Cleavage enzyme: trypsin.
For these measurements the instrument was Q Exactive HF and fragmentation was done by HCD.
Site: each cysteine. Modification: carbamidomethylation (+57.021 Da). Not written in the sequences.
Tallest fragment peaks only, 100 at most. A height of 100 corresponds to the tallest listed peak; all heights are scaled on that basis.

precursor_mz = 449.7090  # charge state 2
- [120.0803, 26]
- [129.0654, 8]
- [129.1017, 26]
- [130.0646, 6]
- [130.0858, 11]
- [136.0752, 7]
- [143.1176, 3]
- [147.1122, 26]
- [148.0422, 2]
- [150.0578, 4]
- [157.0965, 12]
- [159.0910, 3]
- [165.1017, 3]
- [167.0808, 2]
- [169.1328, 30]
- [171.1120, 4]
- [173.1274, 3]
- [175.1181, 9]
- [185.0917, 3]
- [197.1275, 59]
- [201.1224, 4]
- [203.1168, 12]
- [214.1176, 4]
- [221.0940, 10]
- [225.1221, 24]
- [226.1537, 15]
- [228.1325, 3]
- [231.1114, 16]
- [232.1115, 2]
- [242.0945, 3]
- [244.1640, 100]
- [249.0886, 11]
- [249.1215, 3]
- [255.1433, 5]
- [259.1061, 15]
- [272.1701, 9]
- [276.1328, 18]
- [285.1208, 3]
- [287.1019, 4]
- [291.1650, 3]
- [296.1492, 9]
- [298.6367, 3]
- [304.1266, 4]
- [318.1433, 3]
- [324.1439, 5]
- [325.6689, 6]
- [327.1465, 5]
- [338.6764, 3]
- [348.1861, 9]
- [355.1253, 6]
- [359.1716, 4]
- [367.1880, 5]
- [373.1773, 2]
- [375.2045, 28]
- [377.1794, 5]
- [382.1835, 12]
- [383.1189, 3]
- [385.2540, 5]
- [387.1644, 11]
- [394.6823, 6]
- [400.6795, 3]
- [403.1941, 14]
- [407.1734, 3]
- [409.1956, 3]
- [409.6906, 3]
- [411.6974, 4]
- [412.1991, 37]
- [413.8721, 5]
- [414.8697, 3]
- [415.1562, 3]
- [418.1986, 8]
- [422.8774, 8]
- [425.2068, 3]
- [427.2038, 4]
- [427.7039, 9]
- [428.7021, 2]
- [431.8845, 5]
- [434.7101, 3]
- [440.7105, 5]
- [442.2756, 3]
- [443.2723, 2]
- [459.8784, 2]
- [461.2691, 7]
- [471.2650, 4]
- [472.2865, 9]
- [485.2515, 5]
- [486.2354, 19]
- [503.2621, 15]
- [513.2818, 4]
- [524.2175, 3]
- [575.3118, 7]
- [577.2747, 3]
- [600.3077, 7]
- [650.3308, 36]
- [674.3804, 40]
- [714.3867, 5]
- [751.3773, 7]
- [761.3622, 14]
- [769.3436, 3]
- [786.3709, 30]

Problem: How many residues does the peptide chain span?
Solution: Peptide length = 7 residues.

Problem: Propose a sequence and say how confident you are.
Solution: M[Oxidation]TFQMPK
Reliability: 99%
Alternative assignments: none close

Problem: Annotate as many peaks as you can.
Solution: {"immonium F": 120.0803, "y1-H2O": 129.1017, "y1-NH3": 130.0858, "y1": 147.1122, "b2-CH4SO": 185.0917, "a2": 221.0940, "y2-H2O": 226.1537, "y2": 244.1640, "b2": 249.0886, "y5++": 325.6689, "int. TFQ-H2O": 359.1716, "y6-H2O++": 367.1880, "y3": 375.2045, "int. TFQ": 377.1794, "int. FQM": 407.1734, "y4-H2O": 485.2515, "y4-NH3": 486.2354, "y4": 503.2621, "b4": 524.2175, "y5": 650.3308, "y6": 751.3773}

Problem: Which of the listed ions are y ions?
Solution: y1, y2, y3, y4, y5 and y6.

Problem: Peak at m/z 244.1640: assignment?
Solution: It is y2 at m/z 244.1640: the last 2 residues (PK), charge 1+.